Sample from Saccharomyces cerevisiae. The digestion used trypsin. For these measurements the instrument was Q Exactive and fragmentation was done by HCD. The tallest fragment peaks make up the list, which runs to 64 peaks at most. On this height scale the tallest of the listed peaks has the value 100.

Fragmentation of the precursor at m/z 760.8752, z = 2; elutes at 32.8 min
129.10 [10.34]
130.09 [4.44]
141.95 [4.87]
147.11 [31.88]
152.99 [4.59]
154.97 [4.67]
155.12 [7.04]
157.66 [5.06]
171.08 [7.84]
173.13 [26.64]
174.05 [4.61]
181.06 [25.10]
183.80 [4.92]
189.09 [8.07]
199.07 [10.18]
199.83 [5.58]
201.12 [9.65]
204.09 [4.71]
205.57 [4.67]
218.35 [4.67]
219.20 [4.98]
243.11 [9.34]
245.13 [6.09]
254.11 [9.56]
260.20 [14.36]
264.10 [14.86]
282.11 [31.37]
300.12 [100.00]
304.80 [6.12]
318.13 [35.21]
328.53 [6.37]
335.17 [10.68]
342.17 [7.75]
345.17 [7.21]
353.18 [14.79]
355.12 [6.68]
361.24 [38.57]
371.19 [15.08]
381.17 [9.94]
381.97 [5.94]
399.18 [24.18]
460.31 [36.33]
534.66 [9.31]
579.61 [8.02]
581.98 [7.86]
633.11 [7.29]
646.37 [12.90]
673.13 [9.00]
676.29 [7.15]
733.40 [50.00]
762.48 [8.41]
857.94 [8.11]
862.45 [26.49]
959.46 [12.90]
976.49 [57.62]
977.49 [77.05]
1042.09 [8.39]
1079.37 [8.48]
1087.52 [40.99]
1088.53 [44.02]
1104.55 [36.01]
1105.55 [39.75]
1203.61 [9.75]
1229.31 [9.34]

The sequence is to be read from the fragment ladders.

The precursor at m/z 760.8752 with charge 2+ has a neutral mass of 1519.736 Da.

Stepping through the y ions from the C-terminus, beginning from water plus a proton (19.018):
y1 147.11: +128.09 = K
y2 260.20: +113.09 = L/I
y3 361.24: +101.04 = T
y4 460.31: +99.07 = V
y? 646.37: +186.06 = possibly W, or A + D, or E + G (order not shown)
y? 733.40: +87.03 = S
y? 862.45: +129.05 = E
y? 976.49: +114.04 = N
y? 1104.55: +128.06 = Q
y? 1203.61: +99.06 = V
From the last y ion up to MH+: 317.13 = possibly M + W (order not shown)

Together the steps give [gap 317.13]VQNES[gap 186.06]VTLK, with each open stretch written as its mass. Each L may be isoleucine.

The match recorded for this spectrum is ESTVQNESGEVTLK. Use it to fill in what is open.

317.13 = EST (calculated 317.122)
186.06 = GE (calculated 186.064)
Whole peptide: calculated 1519.737 Da, measured 1519.736.

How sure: firm, 99%
Fragment matches: 129.10 = y1-18 | 130.09 = y1-17 | 147.11 = y1 | 173.13 = int TV-28 | 189.09 = a2 | 199.07 = b2-18 | 201.12 = int TV | 243.11 = int QN | 260.20 = y2 | 300.12 = b3-18 | 318.13 = b3 | 342.17 = int VQN | 361.24 = y3 | 399.18 = b4-18 | 460.31 = y4 | 646.37 = y6 | 733.40 = y7 | 862.45 = y8 | 959.46 = y9-17 | 976.49 = y9 | 1087.52 = y10-17 | 1088.53 = y10-17 isotope | 1104.55 = y10 | 1105.55 = y10 isotope | 1203.61 = y11